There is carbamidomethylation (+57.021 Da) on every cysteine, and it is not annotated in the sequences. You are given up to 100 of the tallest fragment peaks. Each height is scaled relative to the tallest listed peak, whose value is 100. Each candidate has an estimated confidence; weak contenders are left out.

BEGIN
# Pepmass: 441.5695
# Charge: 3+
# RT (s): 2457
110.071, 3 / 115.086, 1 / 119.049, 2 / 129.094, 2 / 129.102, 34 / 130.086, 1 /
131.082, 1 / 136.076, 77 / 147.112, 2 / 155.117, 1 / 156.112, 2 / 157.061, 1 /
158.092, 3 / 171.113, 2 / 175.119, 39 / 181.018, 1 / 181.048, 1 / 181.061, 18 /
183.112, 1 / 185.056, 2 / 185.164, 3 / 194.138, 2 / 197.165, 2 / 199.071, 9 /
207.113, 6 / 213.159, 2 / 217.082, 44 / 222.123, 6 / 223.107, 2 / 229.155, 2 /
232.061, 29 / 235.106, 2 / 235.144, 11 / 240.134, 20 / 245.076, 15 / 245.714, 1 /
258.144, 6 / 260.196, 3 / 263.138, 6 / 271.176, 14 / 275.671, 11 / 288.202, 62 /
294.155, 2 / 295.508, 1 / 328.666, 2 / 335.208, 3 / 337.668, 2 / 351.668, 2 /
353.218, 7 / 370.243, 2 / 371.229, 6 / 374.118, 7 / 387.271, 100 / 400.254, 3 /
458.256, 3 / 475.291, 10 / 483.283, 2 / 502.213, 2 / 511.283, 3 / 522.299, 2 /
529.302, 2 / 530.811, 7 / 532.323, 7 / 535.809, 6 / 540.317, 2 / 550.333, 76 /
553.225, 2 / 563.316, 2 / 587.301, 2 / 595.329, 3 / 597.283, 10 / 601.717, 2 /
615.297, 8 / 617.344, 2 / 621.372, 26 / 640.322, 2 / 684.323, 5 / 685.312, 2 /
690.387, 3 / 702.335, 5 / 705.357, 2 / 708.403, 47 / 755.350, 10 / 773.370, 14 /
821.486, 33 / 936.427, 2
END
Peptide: DEEKLSAYVLR
Assignment confidence: 0.99
Mass error: -0.8 ppm
Matched intensity: 80%
Taxon: Homo sapiens
Precursor neutral mass: 1321.687 Da
Order not fixed by the main ion series: D1-E2
Peak annotations: 387.271: y(3), 136.076: imm(Y), 550.333: y(4), 288.202: y(2), 708.403: y(6), 217.082: a(2), 175.119: y(1), 821.486: y(7), 621.372: y(5), 240.134: int. EK-H2O, 245.076: b(2), 773.370: b(7), 271.176: y(2)-NH3, 235.144: int. YV-CO, 275.671: y(4)^2, 755.350: b(7)-H2O, 475.291: y(8)^2, 597.283: b(5)-H2O, 615.297: b(5), 374.118: b(3), 532.323: y(4)-H2O, 530.811: y(9)-H2O^2, 353.218: int. EKL-H2O, 371.229: int. EKL, 258.144: int. EK, 263.138: int. YV, 207.113: int. AY-CO, 702.335: b(6), 684.323: b(6)-H2O, 158.092: y(1)-NH3, 400.254: int. KLSA, 595.329: y(10)-H2O^2, 185.164: int. VL-CO, 690.387: y(6)-H2O, 502.213: b(4), 936.427: b(8), 370.243: y(3)-NH3, 213.159: int. VL, 351.668: b(6)^2, 587.301: a(5), 194.138: y(3)^2, 235.106: int. AY

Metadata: The biological source of the sample is Homo sapiens. The peptides result from digestion with trypsin. Ions fragmented via HCD.